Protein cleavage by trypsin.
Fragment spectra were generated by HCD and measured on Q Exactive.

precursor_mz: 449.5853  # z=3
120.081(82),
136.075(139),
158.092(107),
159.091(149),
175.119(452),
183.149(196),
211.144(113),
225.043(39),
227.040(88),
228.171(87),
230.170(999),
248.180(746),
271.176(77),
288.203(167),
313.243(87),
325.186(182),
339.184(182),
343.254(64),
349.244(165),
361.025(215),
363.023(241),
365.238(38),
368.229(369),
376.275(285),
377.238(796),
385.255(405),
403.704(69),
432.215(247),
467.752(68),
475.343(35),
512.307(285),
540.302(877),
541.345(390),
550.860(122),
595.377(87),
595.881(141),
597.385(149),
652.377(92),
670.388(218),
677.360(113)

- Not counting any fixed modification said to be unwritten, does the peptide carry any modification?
  Yes, it bears a TMT 6/10/11-plex tag on the N-terminus.

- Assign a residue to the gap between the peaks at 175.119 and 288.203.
  Gap 113.084: leucine or isoleucine (L/I), residue mass 113.084.

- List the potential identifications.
    [+229.1629]-FYHEGVPLR 99%

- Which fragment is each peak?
  230.17 [whole tag], 540.30 [b2], 377.24 [b1], 175.12 [y1], 385.26 [y3], 541.35 [y5], 368.23 [y3-NH3], 512.31 [a2], 432.22 [b5 2+], 670.39 [y6], 183.15 [internal-PL-CO], 339.18 [b3 2+], 288.20 [y2], 349.24 [a1], 136.08 [Imm-Y], 211.14 [internal-PL], 677.36 [b3], 158.09 [y1-NH3], 652.38 [y6-H2O], 120.08 [Imm-F], 271.18 [y5 2+], 403.70 [b4 2+]

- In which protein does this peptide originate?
  Fc receptor-like protein 5 (FCRL5, Q96RD9), residues 321 to 329.

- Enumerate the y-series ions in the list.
  y1, y2, y3, y5 and y6.

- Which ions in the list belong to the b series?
  b1, b2, b3, b4 and b5.